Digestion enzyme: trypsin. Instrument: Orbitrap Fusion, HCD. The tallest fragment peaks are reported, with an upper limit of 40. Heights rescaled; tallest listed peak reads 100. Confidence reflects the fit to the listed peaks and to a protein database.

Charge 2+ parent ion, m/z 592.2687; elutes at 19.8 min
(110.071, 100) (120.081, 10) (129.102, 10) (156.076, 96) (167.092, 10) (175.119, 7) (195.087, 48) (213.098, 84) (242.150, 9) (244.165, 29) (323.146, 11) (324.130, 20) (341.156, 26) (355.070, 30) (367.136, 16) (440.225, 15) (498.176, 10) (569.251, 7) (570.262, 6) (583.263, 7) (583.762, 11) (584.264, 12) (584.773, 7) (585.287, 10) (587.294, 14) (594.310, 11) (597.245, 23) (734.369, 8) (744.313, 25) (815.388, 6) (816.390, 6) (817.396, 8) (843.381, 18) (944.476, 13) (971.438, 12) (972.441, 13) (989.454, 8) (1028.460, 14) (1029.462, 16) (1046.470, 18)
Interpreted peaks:
imm(H)	110.071
imm(F)	120.081
y1	156.076
a2	167.092
b2	195.087
y2	213.098
y3-18	323.146
y3-17	324.130
y3	341.156
b4	367.136
y4	440.225
b5	498.176
a6	569.251
y5-17	570.262
p-18(2+)	583.263
y5	587.294
b6	597.245
b7	744.313
a8	815.388
y7	817.396
b8	843.381
b9	971.438
b9 isotope	972.441
y9	989.454
b10	1028.460
b10 isotope	1029.462
y10	1046.470
Sequence: HGGDMVFVQGH - firm, 99%
Calculated monoisotopic mass: 1182.5240 Da
Mass error: -1.0 ppm
Cleavages seen: 9 of 10
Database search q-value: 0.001